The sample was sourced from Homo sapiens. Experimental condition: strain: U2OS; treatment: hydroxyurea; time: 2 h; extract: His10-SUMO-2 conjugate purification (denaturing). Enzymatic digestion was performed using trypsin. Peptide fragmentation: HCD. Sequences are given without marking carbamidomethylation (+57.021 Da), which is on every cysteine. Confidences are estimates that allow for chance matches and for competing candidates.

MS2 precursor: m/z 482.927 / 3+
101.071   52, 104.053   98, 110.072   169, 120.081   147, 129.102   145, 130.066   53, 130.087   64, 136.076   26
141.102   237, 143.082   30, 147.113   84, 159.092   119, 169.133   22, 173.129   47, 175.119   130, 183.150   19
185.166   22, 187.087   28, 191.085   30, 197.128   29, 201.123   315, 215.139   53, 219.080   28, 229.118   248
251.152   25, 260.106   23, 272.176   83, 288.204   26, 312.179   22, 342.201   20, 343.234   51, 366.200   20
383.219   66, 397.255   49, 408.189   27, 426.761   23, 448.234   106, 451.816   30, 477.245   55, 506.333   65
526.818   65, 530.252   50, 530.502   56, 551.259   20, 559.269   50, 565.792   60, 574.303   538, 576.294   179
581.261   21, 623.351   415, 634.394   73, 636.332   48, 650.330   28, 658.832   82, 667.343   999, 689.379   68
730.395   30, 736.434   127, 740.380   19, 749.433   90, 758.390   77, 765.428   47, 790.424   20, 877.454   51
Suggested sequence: IWNRSTLQCIR (confidence 99%)
Modifications: only the fixed ones
Chemical formula: C62H103N21O17S
Share of listed intensity explained: 45%
Protein: WD repeat-containing protein 3 (WDR3, Q9UNX4)
Observed mass: 1445.759 Da
Residues whose order the peaks leave open: N3-R4
Interpreted peaks:
101.071 → immonium Q
159.092 → immonium W
175.119 → y1
197.128 → int(TL-H2O)
215.139 → int(TL)
272.176 → a2
288.204 → y2
448.234 → y3
559.269 → y4-NH3
565.792 → y9-NH3(2+)
574.303 → y9(2+)
576.294 → y4
658.832 → y10-NH3(2+)
667.343 → y10(2+)
689.379 → y5
730.395 → a6
740.380 → b6-H2O
758.390 → b6
790.424 → y6
877.454 → y7